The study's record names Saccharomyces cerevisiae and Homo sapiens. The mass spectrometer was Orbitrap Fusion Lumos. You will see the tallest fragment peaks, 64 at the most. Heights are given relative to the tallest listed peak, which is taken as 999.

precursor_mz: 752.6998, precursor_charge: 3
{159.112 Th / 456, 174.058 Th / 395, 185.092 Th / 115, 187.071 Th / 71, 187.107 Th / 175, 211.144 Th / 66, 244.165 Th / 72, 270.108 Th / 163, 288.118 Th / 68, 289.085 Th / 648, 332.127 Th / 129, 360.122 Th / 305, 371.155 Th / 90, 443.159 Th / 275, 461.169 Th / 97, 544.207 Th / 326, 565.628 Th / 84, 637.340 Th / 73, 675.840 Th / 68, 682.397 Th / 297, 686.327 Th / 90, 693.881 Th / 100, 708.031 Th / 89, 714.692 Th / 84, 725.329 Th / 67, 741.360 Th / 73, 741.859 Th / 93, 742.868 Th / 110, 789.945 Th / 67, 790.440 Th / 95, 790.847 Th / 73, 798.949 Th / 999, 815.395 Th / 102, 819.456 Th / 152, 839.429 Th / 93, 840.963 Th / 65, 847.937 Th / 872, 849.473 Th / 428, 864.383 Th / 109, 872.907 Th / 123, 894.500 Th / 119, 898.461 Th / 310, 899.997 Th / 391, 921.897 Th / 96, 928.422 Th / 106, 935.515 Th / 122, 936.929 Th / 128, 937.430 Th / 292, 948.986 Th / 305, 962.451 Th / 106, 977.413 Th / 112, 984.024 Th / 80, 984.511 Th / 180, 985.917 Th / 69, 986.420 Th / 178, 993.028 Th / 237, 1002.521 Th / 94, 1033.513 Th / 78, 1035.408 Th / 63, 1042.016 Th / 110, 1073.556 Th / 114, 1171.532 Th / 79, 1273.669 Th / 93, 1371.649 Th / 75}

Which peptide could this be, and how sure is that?
[Acetyl]-MDATTPLLTVANS[Phospho]HPARNPK
Assignment confidence: 99%
Also possible: none in contention

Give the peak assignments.
798.949 is y15-H3PO4^2, 847.937 is y15^2, 289.085 is b2, 849.473 is y16-H3PO4^2, 174.058 is b1, 899.997 is y17-H3PO4^2, 544.207 is b5-H2O, 898.461 is y16^2, 360.122 is b3, 948.986 is y17^2, 682.397 is y6, 443.159 is b4-H2O, 993.028 is y19-H3PO4^2, 984.511 is y18^2, 270.108 is int(DAT-H2O), 819.456 is y7, 332.127 is a3, 935.515 is y18-H3PO4^2, 1073.556 is y10-H3PO4, 1042.016 is y19^2, 742.868 is y13^2, 693.881 is y13-H3PO4^2, 461.169 is b4, 1002.521 is y9-H3PO4, 839.429 is y15-NH3^2, 1273.669 is y12-H3PO4, 686.327 is y12^2, 1171.532 is y10, 1033.513 is y19-NH3^2, 1371.649 is y12, 637.340 is y12-H3PO4^2, 244.165 is y2, 187.071 is int(DA), 288.118 is int(DAT), 211.144 is int(PL)

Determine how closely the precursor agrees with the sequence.
Computed m/z 752.6996, giving +0.3 ppm error.

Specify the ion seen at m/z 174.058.
At m/z 174.058: b1, corresponding to the first residue (M), charge 1+.